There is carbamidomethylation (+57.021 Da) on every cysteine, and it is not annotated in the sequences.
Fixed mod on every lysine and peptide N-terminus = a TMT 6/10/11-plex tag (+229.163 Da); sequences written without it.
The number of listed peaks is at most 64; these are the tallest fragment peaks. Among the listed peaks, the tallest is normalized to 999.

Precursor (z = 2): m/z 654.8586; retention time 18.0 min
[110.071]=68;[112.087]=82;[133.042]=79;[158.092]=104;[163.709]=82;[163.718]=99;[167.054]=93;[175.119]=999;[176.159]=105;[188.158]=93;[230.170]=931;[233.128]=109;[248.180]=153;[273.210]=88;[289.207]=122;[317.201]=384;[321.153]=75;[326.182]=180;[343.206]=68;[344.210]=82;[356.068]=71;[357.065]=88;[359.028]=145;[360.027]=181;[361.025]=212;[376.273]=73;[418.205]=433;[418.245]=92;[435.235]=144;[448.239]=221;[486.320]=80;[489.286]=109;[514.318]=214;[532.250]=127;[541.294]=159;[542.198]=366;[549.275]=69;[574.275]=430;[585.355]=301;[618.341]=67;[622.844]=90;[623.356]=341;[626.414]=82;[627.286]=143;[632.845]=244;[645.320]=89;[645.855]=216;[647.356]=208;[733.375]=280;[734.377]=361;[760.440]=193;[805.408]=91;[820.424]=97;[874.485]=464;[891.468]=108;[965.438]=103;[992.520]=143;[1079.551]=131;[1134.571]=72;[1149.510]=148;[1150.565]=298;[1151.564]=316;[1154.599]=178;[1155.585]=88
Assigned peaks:
  175.119 y1 +R
  435.235 y3 +PY
  549.275 y4 +N
  820.424 y7 +GTI
  891.468 y8 +A
  992.520 y9 +T
  317.201 b1 +S
  418.245 b2 +T
  489.286 b3 +A
  647.356 b5 +GT
  760.440 b6 +I
  874.485 b7 +N
  158.092 y1-NH3
  321.153 y2-NH3
  418.205 y3-NH3
  532.250 y4-NH3
  289.207 a1
  645.855 precursor-H2O 2+
  112.087 immonium R-NH3
  230.170 intact tag
Call: STAGTINPYR [99%]
Calculated mass: 1307.7037 Da | Explained intensity: 42% | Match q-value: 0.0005 | Protein match: DUF115 domain-containing protein (E8L03_09010, A0ABX6NEL1) | Protein positions: 2-11

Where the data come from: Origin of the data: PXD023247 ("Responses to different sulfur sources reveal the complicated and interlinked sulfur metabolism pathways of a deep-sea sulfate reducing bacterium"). Sample source (organism): Oceanidesulfovibrio marinus. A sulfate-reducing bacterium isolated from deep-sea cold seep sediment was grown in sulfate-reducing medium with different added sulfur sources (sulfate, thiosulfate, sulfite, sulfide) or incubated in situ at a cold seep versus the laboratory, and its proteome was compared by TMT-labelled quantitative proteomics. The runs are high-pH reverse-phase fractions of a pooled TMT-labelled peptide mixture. Sample conditions: run type: fraction series; strain: CS1; material: cells. Proteolytic enzyme: trypsin. Note that the data were acquired on Q Exactive Plus with HCD fragmentation.